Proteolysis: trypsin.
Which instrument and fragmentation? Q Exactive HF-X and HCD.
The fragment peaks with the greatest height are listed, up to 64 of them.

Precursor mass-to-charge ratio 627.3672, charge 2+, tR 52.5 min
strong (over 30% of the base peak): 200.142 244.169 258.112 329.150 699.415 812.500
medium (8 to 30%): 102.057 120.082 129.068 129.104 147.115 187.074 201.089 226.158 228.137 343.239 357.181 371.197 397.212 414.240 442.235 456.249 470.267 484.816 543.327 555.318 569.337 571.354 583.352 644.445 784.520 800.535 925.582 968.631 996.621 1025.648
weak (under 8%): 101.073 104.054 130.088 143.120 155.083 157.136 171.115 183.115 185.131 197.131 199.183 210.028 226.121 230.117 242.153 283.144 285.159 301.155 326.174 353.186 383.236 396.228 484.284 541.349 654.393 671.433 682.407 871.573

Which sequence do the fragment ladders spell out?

Given a precursor m/z of 627.3672 and a charge of 2+, the neutral mass equals 1252.720 Da.

y ions, from the C-terminus, starting at water plus a proton (19.018):
y1 147.115: +128.097 = K
y2 244.169: +97.054 = P
y3 343.239: +99.070 = V
y5 571.354: +228.115 = a mass that would fit D + L/I, or E + V
y6 699.415: +128.061 = Q
y7 812.500: +113.085 = L/I
y8 925.582: +113.082 = L/I
y9 996.621: +71.039 = A
Gap between the last y ion and the whole peptide (MH+): 257.11 = a mass that would fit A + W, or E + Q

Reading the b ions from the N-terminus, with a proton (1.007) as the start:
b ion 129.068: +128.061 = a mass that would fit Q, or A + G
b ion 258.112: +129.044 = E
b ion 329.150: +71.038 = A
b ion 442.235: +113.085 = L/I
b ion 555.318: +113.083 = L/I

So far the sequence reads [gap 128.061]EALLQ[gap 228.115]VPK, with masses in place of the unread parts. Read L as L or I.

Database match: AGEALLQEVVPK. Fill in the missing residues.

128.061: AG, 128.059 by calculation
228.115: EV, 228.111 by calculation
The whole peptide comes to 1252.703 Da, against 1252.720 measured.

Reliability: 99%
Matched peaks:
147.115 → y1 +K
244.169 → y2 +P
343.239 → y3 +V
571.354 → y5 +EV
699.415 → y6 +Q
812.500 → y7 +L
925.582 → y8 +L
996.621 → y9 +A
129.068 → b2 +AG
258.112 → b3 +E
329.150 → b4 +A
442.235 → b5 +L
555.318 → b6 +L
129.104 → y1-H2O
130.088 → y1-NH3
226.158 → y2-H2O
101.073 → a2
230.117 → a3
301.155 → a4
414.240 → a5
157.136 → int(AL-CO)
185.131 → int(AL)
187.074 → int(GE)
197.131 → int(VP)
201.089 → int(EA)
242.153 → int(LQ)
353.186 → int(LQE-H2O)
357.181 → int(QEV)
371.197 → int(LQE)
456.249 → int(QEVV)
470.267 → int(LQEV)
484.284 → int(LLQE)
102.057 → immonium E
Looks chimeric with: NLGPAGVTVAIIK/2 at m/z 626.89, with b2 228.137, b3 285.159, y6 644.445, y8 800.535, y9 871.573, y10 968.631, y11 1025.648